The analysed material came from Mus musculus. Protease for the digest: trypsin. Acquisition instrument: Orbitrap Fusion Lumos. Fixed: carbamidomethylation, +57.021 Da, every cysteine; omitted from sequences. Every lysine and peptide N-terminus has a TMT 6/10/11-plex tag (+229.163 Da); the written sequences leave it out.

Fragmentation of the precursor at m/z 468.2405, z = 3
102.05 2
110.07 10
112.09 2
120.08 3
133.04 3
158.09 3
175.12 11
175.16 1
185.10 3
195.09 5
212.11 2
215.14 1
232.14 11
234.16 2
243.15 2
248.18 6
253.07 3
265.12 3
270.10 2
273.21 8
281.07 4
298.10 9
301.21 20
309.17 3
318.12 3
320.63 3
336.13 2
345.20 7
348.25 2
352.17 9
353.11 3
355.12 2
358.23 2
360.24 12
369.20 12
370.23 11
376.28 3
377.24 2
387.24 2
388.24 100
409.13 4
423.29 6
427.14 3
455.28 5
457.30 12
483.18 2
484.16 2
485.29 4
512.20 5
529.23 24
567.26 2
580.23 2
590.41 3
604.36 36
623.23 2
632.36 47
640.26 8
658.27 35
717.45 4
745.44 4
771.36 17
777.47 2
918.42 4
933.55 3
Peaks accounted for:
* 175.12 = y1 +R
* 232.14 = y2 +G
* 369.20 = y3 +H
* 185.10 = y3++
* 529.23 = y4 +C
* 265.12 = y4++
* 658.27 = y5 +E
* 771.36 = y6 +I
* 918.42 = y7 +F
* 301.21 = b1 +A
* 388.24 = b2 +S
* 485.29 = b3 +P
* 632.36 = b4 +F
* 745.44 = b5 +I
* 158.09 = y1-NH3
* 352.17 = y3-NH3
* 512.20 = y4-NH3
* 640.26 = y5-H2O
* 320.63 = y5-H2O++
* 370.23 = b2-H2O
* 273.21 = a1
* 360.24 = a2
* 457.30 = a3
* 604.36 = a4
* 717.45 = a5
* 195.09 = internal HG
* 270.10 = internal CH-CO
* 298.10 = internal CH
* 355.12 = internal CHG
* 409.13 = internal ECH-H2O
* 427.14 = internal ECH
* 484.16 = internal ECHG
* 102.05 = Imm-E
* 110.07 = Imm-H
* 112.09 = Imm-R-NH3
* 120.08 = Imm-F
* 133.04 = Imm-C(cam)
Plausible peptides:
#1 ASPFIECHGR (very strong, 98%)
Mods: only the fixed ones; Chemical formula: C58[13C]4H96N17[15N]O17S; Calculated monoisotopic mass: 1401.7026 Da; Mass error: -2.1 ppm; Matched intensity: 85%; Cleavages seen: 9 of 9; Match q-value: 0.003; Source protein: Collagen alpha-3(IV) chain (Col4a3, Q9QZS0); Taxon: Mus musculus; Precursor neutral mass: 1401.700 Da